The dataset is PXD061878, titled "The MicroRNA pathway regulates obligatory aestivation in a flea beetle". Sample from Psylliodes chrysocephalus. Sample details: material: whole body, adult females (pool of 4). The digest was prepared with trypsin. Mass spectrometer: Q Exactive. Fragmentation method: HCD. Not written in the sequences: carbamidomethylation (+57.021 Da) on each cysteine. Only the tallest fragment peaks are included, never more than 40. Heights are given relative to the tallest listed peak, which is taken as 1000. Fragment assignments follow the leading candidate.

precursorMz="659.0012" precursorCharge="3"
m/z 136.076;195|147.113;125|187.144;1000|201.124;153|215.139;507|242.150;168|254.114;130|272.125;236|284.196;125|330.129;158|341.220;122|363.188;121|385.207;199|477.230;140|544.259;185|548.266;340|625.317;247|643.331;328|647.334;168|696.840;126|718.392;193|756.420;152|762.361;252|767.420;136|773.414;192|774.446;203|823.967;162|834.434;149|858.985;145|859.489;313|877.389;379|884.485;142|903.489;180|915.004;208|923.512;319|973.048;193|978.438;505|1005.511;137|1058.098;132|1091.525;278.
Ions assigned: 147.113 [y1 +K], 363.188 [y3 +SE], 477.230 [y4 +N], 548.266 [y5 +A], 647.334 [y6 +V], 762.361 [y7 +D], 877.389 [y8 +D], 978.438 [y9 +T], 1091.525 [y10 +L], 215.139 [b2 +TL], 544.259 [b5 +EAE], 643.331 [b6 +V], 756.420 [b7 +L], 884.485 [b8 +Q], 625.317 [b6-H2O], 187.144 [a2], 242.150 [internal LQ], 330.129 [internal EAE], 341.220 [internal VLQ]
Proposed peptides: {"TLEAEVLQLTDDVANSEK": "99%"}
Chemical formula: C83H139N21O34
Calculated mass: 1973.9793 Da
Mass error: +1.2 ppm
Matched intensity: 58%
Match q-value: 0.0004
Protein's organism: Psylliodes chrysocephalus
Neutral mass: 1973.982 Da
Order taken from the database: T1-L2, E3-E5, S16-E17